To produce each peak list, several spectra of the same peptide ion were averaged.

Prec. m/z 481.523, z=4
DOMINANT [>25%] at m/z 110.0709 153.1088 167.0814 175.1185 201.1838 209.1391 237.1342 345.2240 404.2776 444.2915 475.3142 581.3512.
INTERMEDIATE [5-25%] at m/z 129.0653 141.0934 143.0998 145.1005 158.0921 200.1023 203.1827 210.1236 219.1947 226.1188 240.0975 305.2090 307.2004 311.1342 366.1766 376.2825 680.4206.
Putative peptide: [+304.2054]-VASPQQAQEVHVAVR (99%)
Elemental formula: C76[13C]7H139N26[15N]O25
Bond coverage: 7 of 14
Ions assigned:
mz,ion
110.0709,Imm-H
158.0921,y1-NH3+
175.1185,y1+
200.1023,internal-QA
209.1391,internal-VH-CO
226.1188,internal-PQ
237.1342,internal-VH
305.2090,tag ion
345.2240,y3+
366.1766,internal-EVH
376.2825,a1+
404.2776,b1+
444.2915,y4+
475.3142,b2+
581.3512,y5+
680.4206,y6+

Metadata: The sample derives from Arabidopsis thaliana. Fragmentation was done with HCD.